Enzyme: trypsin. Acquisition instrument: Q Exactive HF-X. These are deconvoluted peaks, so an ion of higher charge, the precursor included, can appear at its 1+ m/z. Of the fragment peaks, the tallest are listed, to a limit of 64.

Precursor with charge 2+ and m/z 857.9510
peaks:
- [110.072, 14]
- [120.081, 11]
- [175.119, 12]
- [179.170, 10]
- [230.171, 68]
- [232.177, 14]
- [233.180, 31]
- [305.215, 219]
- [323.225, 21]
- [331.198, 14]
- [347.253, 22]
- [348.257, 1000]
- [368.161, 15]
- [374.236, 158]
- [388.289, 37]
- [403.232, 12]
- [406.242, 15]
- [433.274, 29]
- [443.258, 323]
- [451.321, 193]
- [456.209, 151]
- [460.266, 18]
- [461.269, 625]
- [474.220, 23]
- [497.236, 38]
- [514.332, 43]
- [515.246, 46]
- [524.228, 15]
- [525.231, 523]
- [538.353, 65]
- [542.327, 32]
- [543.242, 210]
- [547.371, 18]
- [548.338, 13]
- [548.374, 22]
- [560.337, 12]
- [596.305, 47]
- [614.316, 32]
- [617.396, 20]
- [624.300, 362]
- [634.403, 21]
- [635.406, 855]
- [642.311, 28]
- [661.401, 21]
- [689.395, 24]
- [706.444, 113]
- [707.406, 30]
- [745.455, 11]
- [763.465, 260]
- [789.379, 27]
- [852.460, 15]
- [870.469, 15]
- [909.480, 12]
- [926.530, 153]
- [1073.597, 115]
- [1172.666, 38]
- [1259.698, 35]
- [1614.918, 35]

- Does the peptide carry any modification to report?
  Yes, list a TMTpro tag on the N-terminus, trioxidation on C1 and a TMTpro tag on K10.

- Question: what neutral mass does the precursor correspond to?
  Computed: 1713.887 Da. Method: (m/z − 1.00728) × 2.

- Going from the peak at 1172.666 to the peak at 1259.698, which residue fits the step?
  The observed gap, 87.032, agrees with the residue mass of serine (S), 87.032.

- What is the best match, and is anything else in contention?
  [+304.2071]-C[+47.9847]SVFYGAPSK[+304.2071]
Confidence: probable, 90%

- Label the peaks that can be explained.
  [(120.08, "immonium F"), (305.22, "whole tag"), (368.16, "internal FYG"), (451.32, "y1"), (456.21, "b1"), (515.25, "a2"), (525.23, "b2-18"), (538.35, "y2"), (543.24, "b2"), (614.32, "a3"), (617.40, "y3-18"), (624.30, "b3-18"), (635.41, "y3"), (642.31, "b3"), (706.44, "y4"), (745.46, "y5-18"), (763.47, "y5"), (789.38, "b4"), (926.53, "y6"), (1073.60, "y7"), (1172.67, "y8"), (1259.70, "y9")]

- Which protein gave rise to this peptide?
  Complement C4-A (C4A, P0C0L4), residues 1566 to 1575 (not unique: other genes encoding it, 1).

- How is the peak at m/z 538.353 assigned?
  Identity of m/z 538.353: y2 - the last 2 residues (SK), charge 1+.

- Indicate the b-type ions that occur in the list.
  b1, b2, b3 and b4.

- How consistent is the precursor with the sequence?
  The theoretical m/z is 857.9519, which gives an error of -1.1 ppm.